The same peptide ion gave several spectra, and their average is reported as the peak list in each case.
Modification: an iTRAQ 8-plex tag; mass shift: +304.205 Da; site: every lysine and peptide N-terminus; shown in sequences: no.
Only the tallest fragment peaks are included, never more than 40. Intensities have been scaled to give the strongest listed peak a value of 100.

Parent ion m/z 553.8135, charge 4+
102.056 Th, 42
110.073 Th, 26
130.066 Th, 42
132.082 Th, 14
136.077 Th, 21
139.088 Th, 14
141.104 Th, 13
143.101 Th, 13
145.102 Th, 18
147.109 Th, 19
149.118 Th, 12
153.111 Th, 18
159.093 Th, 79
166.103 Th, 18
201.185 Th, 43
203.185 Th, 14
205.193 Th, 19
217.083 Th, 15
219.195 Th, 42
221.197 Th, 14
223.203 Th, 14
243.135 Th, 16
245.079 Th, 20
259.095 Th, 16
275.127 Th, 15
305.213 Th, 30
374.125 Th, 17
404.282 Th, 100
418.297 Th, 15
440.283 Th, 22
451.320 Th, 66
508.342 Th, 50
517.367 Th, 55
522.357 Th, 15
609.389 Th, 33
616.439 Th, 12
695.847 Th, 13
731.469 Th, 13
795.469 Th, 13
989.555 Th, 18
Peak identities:
451.320 y1
508.342 y2
609.389 y3
795.469 y4
404.282 b1
517.367 b2
616.439 b3
731.469 b4
989.555 b6
217.083 int ES
243.135 int EL
245.079 int DE
259.095 int EE
374.125 int DEE
102.056 imm(E)
159.093 imm(W)
305.213 whole tag
Possible sequences:
1. VIVDEELESVWTGK, firm, 99%
Modifications: only the fixed ones | Calculated monoisotopic mass: 2211.2248 Da | Cleavages seen: 9 of 13 | Organism: Escherichia coli | Order taken from the database: L7-V10

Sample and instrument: The sample derives from Escherichia coli. Peptide fragmentation: HCD.